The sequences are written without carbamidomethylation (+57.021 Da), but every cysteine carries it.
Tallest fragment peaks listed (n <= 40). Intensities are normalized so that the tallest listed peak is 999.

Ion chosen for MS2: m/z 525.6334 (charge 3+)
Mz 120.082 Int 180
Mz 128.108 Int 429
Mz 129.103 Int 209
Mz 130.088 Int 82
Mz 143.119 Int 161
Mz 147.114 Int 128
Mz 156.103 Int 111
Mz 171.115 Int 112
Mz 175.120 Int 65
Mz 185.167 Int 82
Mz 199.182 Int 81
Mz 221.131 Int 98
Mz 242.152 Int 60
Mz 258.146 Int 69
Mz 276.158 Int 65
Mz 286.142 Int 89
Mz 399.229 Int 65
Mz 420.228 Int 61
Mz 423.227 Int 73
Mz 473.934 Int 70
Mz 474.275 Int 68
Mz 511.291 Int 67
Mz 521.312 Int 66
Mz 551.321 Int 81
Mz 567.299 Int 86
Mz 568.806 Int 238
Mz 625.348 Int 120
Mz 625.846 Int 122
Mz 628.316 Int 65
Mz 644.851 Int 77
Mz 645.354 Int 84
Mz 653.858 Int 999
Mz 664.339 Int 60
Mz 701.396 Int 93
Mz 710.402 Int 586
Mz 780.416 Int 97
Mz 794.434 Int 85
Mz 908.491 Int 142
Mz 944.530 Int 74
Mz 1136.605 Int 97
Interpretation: (+42.01)-IIGIDLNKDKFEK - 99%
Mods: acetylation on the N-terminus
Molecular formula: C72H119N17O22
Precursor mass error: +4.3 ppm
Share of listed intensity explained: 81%
Taxon: Homo sapiens
Observed mass: 1573.878 Da
Stretches of unproven order: N7-D9
Marked peaks:
y11++	653.858
y12++	710.402
a1	128.108
y9++	568.806
y1-H2O	129.103
immonium F	120.082
internal IG-CO	143.119
y7	908.491
y1	147.114
y10++ isotope	625.846
y10++	625.348
internal IG	171.115
b1	156.103
y9	1136.605
y12-H2O++	701.396
internal GID	286.142
y11-H2O++ isotope	645.354
y1-NH3	130.088
y4	551.321
y11-H2O++	644.851
y3	423.227
y12+++	473.934
y2-H2O	258.146
y8++	511.291
y2	276.158
internal IGID	399.229

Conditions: In terms of species, the sample is from Homo sapiens. The proteins underwent trypsin digestion. Fragmented using HCD.